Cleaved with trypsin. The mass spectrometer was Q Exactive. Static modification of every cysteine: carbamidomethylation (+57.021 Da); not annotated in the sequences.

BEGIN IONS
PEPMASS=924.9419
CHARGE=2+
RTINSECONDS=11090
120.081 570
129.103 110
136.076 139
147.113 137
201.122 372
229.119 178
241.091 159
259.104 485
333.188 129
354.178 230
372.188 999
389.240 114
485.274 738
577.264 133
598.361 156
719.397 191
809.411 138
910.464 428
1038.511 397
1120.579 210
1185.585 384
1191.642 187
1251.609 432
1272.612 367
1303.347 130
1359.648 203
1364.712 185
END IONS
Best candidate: DLFNSSFGATFLTDTGR, very high, 99%
PTMs: none; Chemical formula: C82H121N21O28; Theoretical neutral mass: 1847.8690 Da; Precursor error: +0.1 ppm; From protein: Nucleotidase-like protein (SHCRBa_004_I20_R_310, A0A059PZW2); Residues: 468-484; Residues the ladder does not order: D1-L2, F3-N4, G8-A9, F11-D14, T15-R17
Fragment annotation:
m/z 333.19: y3
m/z 809.41: y7
m/z 910.46: y8
m/z 1038.51: y10
m/z 1185.59: y11
m/z 1272.61: y12
m/z 1359.65: y13
m/z 229.12: b2
m/z 577.26: b5
m/z 201.12: a2
m/z 120.08: imm(F)